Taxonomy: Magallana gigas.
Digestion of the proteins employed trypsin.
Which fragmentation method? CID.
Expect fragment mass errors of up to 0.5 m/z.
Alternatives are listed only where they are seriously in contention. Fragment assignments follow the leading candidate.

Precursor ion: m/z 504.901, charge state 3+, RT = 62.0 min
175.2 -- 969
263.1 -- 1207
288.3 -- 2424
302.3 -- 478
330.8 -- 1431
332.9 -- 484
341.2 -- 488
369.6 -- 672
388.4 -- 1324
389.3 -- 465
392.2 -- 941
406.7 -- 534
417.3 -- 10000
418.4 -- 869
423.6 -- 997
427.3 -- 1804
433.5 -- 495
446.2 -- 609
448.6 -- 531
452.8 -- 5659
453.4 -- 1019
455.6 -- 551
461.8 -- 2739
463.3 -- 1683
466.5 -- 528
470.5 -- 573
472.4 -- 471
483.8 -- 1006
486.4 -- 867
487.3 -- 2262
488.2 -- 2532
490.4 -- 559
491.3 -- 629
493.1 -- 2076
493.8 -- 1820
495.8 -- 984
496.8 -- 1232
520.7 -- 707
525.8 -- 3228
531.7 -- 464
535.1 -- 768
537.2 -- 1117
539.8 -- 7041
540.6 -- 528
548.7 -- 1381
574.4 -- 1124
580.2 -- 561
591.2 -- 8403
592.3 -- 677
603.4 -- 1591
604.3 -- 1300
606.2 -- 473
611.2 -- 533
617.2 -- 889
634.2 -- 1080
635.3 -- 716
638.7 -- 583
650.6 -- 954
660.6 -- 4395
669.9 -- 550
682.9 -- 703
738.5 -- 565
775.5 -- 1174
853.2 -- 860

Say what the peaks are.
175.2	y1
288.3	y2
302.3	y4(2+)
330.8	y5(2+)
388.4	y6(2+)
392.2	b3
417.3	y3
418.4	y3 isotope
427.3	b7(2+)
452.8	y7-H2O(2+)
461.8	y7(2+)
463.3	b4
525.8	y8(2+)
539.8	b9-H2O(2+)
548.7	b9(2+)
574.4	b5-NH3
603.4	y4
660.6	y5
669.9	b11(2+)
738.5	b6
775.5	y6

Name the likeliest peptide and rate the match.
NNYAQFDGWELR - 0.99

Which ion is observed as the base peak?
m/z 417.3 represents y3, namely the last 3 residues (ELR), charge 1+.

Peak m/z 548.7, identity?
m/z 548.7 is identified as b9(2+), representing the first 9 residues (NNYAQFDGW), charge 2+.